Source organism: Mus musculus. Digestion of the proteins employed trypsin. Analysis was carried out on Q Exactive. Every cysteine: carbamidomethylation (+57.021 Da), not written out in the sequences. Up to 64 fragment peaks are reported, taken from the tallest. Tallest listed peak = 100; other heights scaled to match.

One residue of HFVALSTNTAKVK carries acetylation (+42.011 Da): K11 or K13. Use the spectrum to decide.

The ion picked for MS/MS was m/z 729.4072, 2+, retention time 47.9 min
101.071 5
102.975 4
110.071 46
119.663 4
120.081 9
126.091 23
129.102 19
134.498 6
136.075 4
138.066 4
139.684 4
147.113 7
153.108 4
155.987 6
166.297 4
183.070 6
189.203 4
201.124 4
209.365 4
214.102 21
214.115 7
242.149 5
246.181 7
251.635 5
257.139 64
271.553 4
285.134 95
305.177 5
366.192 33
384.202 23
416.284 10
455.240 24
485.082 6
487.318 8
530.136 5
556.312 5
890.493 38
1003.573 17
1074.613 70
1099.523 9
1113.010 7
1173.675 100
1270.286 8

A fit to y1 at 147.113 and y2 at 246.181 is obtained with K11 and not with K13. Assigned site K11: HFVALSTNTAK(+42.01)VK.

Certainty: high, 99%
Peak assignments:
  110.071 imm(H)
  120.081 imm(F)
  126.091 imm(K(ac)-NH3)
  129.102 y1-H2O
  147.113 y1
  201.124 internal LS
  242.149 internal AK(+42.01)
  246.181 y2
  257.139 a2
  285.134 b2
  366.192 b3-H2O
  384.202 b3
  416.284 y3
  455.240 b4
  487.318 y4
  890.493 y8
  1003.573 y9
  1074.613 y10
  1173.675 y11